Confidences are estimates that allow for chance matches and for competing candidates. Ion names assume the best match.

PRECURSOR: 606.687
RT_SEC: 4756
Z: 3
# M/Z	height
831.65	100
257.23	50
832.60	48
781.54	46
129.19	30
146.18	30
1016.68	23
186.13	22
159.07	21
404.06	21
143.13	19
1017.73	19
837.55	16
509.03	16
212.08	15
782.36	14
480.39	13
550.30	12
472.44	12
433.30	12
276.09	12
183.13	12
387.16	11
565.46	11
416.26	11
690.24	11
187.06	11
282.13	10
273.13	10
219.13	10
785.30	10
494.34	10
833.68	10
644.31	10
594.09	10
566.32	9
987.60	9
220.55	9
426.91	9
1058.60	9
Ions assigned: {"129.19": "b1", "159.07": "Imm-W", "257.23": "b2", "387.16": "y3 or b3-NH3", "404.06": "b3", "416.26": "y7++", "480.39": "y8++", "494.34": "b8++", "509.03": "y9++", "550.30": "y4", "565.46": "y10++", "781.54": "y13++", "831.65": "y7", "832.60": "y7 isotope", "987.60": "b8", "1016.68": "y9", "1017.73": "y9 isotope"}
Sequences that fit:
1. [Carbamidomethyl]-AQFVWLGKPAIYLVR [medium, 65%]

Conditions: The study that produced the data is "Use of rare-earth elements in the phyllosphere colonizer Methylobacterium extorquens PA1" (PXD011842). The sample material stems from Methylorubrum extorquens PA1. Recorded for this sample: strain: PA1; material: bacterial cells. Enzyme: trypsin. Run on Orbitrap Fusion, fragmented with HCD. Fragment tolerance: 0.5 m/z.